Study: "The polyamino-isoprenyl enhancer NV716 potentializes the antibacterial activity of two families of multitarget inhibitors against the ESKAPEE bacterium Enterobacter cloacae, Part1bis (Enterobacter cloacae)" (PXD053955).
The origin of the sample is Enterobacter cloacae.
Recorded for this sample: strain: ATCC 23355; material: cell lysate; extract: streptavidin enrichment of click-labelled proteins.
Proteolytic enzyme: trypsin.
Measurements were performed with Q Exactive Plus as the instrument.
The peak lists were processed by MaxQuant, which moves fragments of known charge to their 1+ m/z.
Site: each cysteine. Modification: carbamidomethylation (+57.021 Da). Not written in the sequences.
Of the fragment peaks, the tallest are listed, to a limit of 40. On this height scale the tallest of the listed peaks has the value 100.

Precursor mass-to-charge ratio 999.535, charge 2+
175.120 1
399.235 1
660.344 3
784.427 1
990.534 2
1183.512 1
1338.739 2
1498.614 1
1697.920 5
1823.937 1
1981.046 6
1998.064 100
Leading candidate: KGDEIAAVVLQVDAERER
Confidence: toss-up, 60%
Other candidates: n/a
Labelled peaks:
175.12 → y1
660.34 → y5
1697.92 → y15
784.43 → b8
1338.74 → b13
1823.94 → b17
990.53 → p-H2O^2
1998.06 → p